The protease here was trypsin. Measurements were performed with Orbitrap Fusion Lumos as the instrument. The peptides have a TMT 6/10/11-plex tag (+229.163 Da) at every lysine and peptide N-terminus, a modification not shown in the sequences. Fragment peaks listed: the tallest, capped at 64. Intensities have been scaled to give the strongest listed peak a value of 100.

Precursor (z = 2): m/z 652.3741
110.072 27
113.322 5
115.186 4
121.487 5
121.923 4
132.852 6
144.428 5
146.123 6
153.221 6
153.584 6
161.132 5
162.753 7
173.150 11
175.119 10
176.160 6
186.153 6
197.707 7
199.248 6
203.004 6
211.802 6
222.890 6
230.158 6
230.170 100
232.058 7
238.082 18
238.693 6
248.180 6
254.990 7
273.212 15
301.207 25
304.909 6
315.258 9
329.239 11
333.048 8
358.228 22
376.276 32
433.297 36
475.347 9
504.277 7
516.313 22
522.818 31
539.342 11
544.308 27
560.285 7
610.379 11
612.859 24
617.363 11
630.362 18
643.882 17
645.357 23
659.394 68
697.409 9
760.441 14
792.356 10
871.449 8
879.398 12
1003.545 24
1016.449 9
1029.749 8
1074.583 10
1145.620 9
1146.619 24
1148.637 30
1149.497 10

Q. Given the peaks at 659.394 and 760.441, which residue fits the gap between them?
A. Gap of 101.047 observed, consistent with residue mass 101.048 for threonine (T).

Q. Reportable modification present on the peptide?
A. No.

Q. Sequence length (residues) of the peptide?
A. Its length is 8 residues.

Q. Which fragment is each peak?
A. 376.276 (y1) | 433.297 (y2) | 659.394 (y4) | 760.441 (y5) | 1003.545 (y7) | 301.207 (b1) | 358.228 (b2) | 544.308 (b3) | 645.357 (b4) | 871.449 (b6) | 273.212 (a1) | 516.313 (a3) | 617.363 (a4) | 230.170 (whole tag)

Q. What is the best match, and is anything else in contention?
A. AGWTPEGK
Confidence in the match: secure, 99%